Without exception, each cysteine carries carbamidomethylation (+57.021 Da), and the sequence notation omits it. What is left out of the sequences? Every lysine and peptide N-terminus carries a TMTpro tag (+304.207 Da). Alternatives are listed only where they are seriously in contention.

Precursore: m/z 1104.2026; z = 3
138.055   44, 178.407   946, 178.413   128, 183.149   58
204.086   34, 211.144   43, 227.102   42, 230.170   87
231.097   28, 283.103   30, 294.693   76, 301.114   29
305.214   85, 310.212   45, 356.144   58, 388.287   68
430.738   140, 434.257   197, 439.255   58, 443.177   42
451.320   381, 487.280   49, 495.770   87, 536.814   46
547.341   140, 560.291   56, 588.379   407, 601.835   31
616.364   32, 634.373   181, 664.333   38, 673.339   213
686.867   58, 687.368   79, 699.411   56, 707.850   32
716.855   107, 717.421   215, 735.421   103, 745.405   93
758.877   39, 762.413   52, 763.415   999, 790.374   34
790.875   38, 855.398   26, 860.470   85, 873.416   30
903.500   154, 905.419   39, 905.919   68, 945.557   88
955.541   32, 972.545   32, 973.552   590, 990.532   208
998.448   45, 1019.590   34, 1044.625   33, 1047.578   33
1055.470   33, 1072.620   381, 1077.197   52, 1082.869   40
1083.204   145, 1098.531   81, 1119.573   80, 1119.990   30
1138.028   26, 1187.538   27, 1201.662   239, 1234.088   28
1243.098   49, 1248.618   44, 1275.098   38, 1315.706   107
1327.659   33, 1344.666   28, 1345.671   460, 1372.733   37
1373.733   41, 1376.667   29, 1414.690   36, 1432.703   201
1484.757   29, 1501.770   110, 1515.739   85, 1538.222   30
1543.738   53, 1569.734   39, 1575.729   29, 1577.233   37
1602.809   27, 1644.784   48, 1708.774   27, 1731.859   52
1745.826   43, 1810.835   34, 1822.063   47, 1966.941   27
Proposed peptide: ELSEPIVENGETEM[Oxidation]SPEESWEHK, secure, 99%
Modified residues: oxidation on M14
Error: +0.5 ppm
Matched intensity: 75%
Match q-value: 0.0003
From protein: Eukaryotic peptide chain release factor GTP-binding subunit ERF3A (GSPT1, P15170)
Location: 2-24
Species: Homo sapiens
Measured neutral mass: 3309.586 Da
Order not fixed by the main ion series: none
Assigned peaks:
451.32	y1
588.38	y2
294.69	y2^2
717.42	y3
903.50	y4
990.53	y5
495.77	y5^2
1119.57	y6
560.29	y6^2
1248.62	y7
1345.67	y8
673.34	y8^2
1432.70	y9
716.86	y9^2
790.37	y10^2
1708.77	y11
905.42	y12^2
998.45	y14^2
1055.47	y15^2
1119.99	y16^2
434.26	b1
547.34	b2
634.37	b3
763.42	b4
860.47	b5
973.55	b6
1072.62	b7
1201.66	b8
1315.71	b9
1372.73	b10
1501.77	b11
1602.81	b12
1731.86	b13
699.41	y3-18
1327.66	y8-18
664.33	y8-18^2
1414.69	y9-18
707.85	y9-18^2
1515.74	y10-64
1644.78	y11-64
1745.83	y12-64
873.42	y12-64^2
616.36	b3-18
745.41	b4-18
955.54	b6-18
735.42	a4
945.56	a6
1044.63	a7
1082.87	precursor-64^3
1098.53	precursor-17^3
183.15	internal PI-28
211.14	internal PI
227.10	internal EP
231.10	internal ET
283.10	internal ENG-18
301.11	internal ENG
310.21	internal PIV
356.14	internal PEE
439.26	internal EPIV
443.18	internal SPEE
305.21	intact tag
790.88	y10^2 iso1
905.92	y12^2 iso1
1083.20	precursor-64^3 iso1
1373.73	b10 iso1

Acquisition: Biological source: Homo sapiens. Sample details: strain: HCT116; material: cell lysate; extract: soluble fraction after 48-58 °C heat gradient; multiplexed treatments: water control, O-acetyl-ADP-ribose, ADP-ribose, nicotinamide, NAD, AMP (1 mM each). The digesting enzyme was trypsin. How were the spectra acquired? On Orbitrap Fusion Lumos, using HCD.